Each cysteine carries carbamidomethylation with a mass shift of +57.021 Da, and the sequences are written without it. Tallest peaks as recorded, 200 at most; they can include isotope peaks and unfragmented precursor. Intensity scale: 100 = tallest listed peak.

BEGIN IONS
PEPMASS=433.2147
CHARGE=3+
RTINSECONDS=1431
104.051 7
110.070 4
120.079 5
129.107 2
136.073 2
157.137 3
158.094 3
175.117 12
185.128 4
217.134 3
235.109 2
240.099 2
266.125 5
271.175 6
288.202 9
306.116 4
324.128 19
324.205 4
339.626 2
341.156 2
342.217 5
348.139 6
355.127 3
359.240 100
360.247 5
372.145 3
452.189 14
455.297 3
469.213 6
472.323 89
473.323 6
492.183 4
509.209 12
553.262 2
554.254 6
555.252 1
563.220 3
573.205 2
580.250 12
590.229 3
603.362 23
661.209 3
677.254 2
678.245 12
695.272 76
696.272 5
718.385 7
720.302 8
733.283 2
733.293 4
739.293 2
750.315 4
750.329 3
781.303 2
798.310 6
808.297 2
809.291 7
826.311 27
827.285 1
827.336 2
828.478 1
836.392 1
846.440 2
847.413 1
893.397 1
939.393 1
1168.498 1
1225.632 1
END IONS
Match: DAHQQDMIALR
ID confidence: 99%
Modifications: none
Formula: C53H88N18O18S
Monoisotopic mass: 1296.6245 Da
Precursor mass error: -1.7 ppm
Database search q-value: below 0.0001
Observed mass: 1296.622 Da
Order not shown by the fragments: D1-H3
Peaks accounted for:
* 175.117 = y1 +R
* 288.202 = y2 +L
* 359.240 = y3 +A
* 472.323 = y4 +I
* 603.362 = y5 +M
* 718.385 = y6 +D
* 846.440 = y7 +Q
* 324.128 = b3 +DAH
* 452.189 = b4 +Q
* 580.250 = b5 +Q
* 695.272 = b6 +D
* 348.139 = b6++
* 826.311 = b7 +M
* 939.393 = b8 +I
* 158.094 = y1-NH3
* 271.175 = y2-NH3
* 342.217 = y3-NH3
* 455.297 = y4-NH3
* 306.116 = b3-H2O
* 563.220 = b5-NH3
* 677.254 = b6-H2O
* 678.245 = b6-NH3
* 339.626 = b6-NH3++
* 808.297 = b7-H2O
* 809.291 = b7-NH3
* 553.262 = b10-H2O++
* 185.128 = internal-IA
* 266.125 = internal-HQ
* 509.209 = internal-HQQD
* 104.051 = immonium M
* 110.070 = immonium H
* 360.247 = y3 iso1
* 473.323 = y4 iso1
* 696.272 = b6 iso1

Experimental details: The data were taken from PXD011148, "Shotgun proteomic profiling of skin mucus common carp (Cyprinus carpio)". Species of origin: Cyprinus carpio. Conditions of this sample: material: skin mucus; treatment: non-exposed control; group: non-exposed control. The protease used was trypsin. Spectra from TripleTOF 5600.